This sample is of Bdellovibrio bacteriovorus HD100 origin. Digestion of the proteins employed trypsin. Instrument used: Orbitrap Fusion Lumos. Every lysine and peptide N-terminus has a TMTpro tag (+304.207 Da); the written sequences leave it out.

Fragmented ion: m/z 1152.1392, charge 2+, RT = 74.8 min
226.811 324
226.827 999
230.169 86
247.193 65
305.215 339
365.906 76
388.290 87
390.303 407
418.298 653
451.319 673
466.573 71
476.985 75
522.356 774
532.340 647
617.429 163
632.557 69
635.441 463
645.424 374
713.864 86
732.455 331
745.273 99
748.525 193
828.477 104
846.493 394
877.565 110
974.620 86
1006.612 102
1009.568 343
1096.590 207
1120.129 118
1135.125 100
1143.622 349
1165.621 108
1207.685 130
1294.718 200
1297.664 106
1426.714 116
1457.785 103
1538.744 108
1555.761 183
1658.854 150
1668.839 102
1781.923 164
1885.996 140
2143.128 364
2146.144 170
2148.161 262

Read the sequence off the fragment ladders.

From precursor m/z 1152.1392 and charge 2+, the neutral mass comes to 2302.264 Da.

Take water plus a proton (19.018) as the start and read the y series from the C-terminus:
y1 451.319: +432.301 = K(+304.21)
y2 522.356: +71.037 = A
y3 635.441: +113.085 = L/I
y4 748.525: +113.084 = L/I
y5 877.565: +129.040 = E
y6 1006.612: +129.047 = E
y8 1207.685: +201.073 = perhaps N + S (order unknown)
y9 1294.718: +87.033 = S
y10 1457.785: +163.067 = Y
y12 1658.854: +201.069 = perhaps N + S (order unknown)
y14 1885.996: +227.142 = perhaps A + R, or L/I + N, or Q + V (order unknown)
End of the y ladder to MH+: 417.28 = L/I with the terminal +304.21

b series, read from the N-terminus, starting from a proton (1.007):
b1 418.298: +417.291 = L/I with the terminal +304.21
b2 532.340: +114.042 = N
b3 645.424: +113.084 = L/I
b4 732.455: +87.031 = S
b5 846.493: +114.038 = N
b6 1009.568: +163.075 = Y
b7 1096.590: +87.022 = S
b9 1297.664: +201.074 = perhaps N + S (order unknown)
b10 1426.714: +129.050 = E
b11 1555.761: +129.047 = E
b12 1668.839: +113.078 = L/I
b13 1781.923: +113.084 = L/I
Subtracting water and the last b ion from MH+: 503.34 = perhaps A + K(+304.21) (order unknown)

Combined: LNLSNYS<gap 201.074>EELLAK. These steps give only the mass of each gap. Any L could be I.

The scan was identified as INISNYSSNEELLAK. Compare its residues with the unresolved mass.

201.074 Da is SN, whose residues add up to 201.075.
Whole peptide: calculated 2302.267 Da, measured 2302.264.

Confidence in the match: secure
Labelled peaks: 451.319 [y1] | 522.356 [y2] | 635.441 [y3] | 748.525 [y4] | 877.565 [y5] | 1006.612 [y6] | 1207.685 [y8] | 1294.718 [y9] | 1457.785 [y10] | 1658.854 [y12] | 1885.996 [y14] | 418.298 [b1] | 532.340 [b2] | 645.424 [b3] | 732.455 [b4] | 846.493 [b5] | 1009.568 [b6] | 1096.590 [b7] | 1297.664 [b9] | 1426.714 [b10] | 1555.761 [b11] | 1668.839 [b12] | 1781.923 [b13] | 1165.621 [b8-H2O] | 1538.744 [b11-NH3] | 390.303 [a1] | 617.429 [a3] | 1143.622 [p-NH3^2] | 305.215 [whole tag]